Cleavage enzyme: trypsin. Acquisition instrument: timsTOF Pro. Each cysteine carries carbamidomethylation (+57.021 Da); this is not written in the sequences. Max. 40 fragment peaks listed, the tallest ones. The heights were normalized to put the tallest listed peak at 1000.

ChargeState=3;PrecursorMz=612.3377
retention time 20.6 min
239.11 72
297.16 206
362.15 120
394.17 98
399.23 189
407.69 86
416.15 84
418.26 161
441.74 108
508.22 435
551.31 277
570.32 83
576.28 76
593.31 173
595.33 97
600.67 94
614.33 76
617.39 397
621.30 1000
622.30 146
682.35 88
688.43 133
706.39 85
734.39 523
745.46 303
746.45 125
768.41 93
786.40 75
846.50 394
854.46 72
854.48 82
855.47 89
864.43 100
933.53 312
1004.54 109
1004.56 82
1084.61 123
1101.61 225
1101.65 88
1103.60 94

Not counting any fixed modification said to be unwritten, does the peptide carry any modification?
Modifications to report: none.

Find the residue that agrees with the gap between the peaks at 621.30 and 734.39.
Here the gap is 113.09, a match for leucine or isoleucine (L/I) with its residue mass of 113.08.

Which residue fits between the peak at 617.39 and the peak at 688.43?
The interval measures 71.04 and matches alanine (A), residue mass 71.04.

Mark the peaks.
418.26,y4
617.39,y6
688.43,y7
745.46,y8
846.50,y9
933.53,y10
1004.56,y11
1101.61,y12
551.31,y12²⁺
394.17,b4
508.22,b5
621.30,b6
734.39,b7
1084.61,y12-NH3
593.31,a6
706.39,a7

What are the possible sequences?
- GAHQNIIPASTGAAKAVTK - 0.99

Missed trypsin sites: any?
1, on the C-terminal side of K15.

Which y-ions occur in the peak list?
y4, y6, y7, y8, y9, y10, y11 and y12.